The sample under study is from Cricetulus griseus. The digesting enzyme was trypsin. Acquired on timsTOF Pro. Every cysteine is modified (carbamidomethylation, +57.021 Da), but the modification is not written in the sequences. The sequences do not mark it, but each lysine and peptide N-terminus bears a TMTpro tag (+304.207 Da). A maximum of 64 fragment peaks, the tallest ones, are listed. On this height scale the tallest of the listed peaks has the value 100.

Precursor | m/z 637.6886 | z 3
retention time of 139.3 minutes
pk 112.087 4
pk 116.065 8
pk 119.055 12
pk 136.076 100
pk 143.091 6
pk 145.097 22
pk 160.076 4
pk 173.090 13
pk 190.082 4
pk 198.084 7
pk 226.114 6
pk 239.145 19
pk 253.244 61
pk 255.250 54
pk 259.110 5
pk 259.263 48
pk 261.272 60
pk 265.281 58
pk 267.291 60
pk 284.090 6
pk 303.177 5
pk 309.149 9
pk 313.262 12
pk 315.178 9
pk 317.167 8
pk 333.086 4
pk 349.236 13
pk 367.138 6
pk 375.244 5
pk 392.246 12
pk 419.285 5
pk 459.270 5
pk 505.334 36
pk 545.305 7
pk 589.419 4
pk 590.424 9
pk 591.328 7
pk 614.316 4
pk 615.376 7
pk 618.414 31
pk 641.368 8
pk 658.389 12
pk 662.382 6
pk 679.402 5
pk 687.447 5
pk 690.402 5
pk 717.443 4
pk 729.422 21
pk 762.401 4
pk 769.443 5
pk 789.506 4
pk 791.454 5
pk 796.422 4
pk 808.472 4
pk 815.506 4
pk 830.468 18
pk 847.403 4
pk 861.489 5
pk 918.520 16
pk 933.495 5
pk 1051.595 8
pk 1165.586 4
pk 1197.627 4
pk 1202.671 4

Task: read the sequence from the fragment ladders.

The precursor's neutral mass is 1910.044 Da, given m/z 637.6886 and charge 3+.

Stepping through the y ions from the C-terminus, beginning from water plus a proton (19.018):
y2 303.177: +284.159 = possibly Q + R
y4 545.305: +242.128 = possibly E + L/I
y5 658.389: +113.084 = L/I
y6 729.422: +71.033 = A
y7 830.468: +101.046 = T
y(n) 1165.586: +335.118 = an unresolved gap
From the last y ion to the intact peptide (MH+): 745.47 = an unresolved gap

The b ions, taken from the N-terminus, build up from a proton (1.007):
b1 392.246: +391.239 = S with the terminal +304.21
b2 505.334: +113.088 = L/I
b3 618.414: +113.080 = L/I
b5 861.489: +243.075 = possibly D + Q, or E + N
b6 918.520: +57.031 = G

Across the two ladders, b 618.414 to the complement of y 1165.586: 128.06 = Q
Across the two ladders, b 861.489 to the complement of y 1165.586: 115.02 = D
Across the two ladders, b 918.520 to the complement of y 830.468: 163.07 = Y

Result: SLLQDGYTAL[gap 242.128][gap 284.159], incomplete where a mass is shown. Each L may be isoleucine.

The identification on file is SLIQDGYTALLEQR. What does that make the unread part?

- LE: calculated 242.127, observed 242.128
- QR: calculated 284.160, observed 284.159
Total: 1910.043 Da calculated, 1910.044 Da from the precursor.

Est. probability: 0.99
Annotated peaks: imm R-NH3 at 112.087; imm Y at 136.076; y2 at 303.177; b1 at 392.246; b2 at 505.334; y4 at 545.305; a3 at 590.424; b3 at 618.414; y5-NH3 at 641.368; y5 at 658.389; y6 at 729.422; y7 at 830.468; b5 at 861.489; b6 at 918.520; y10 at 1165.586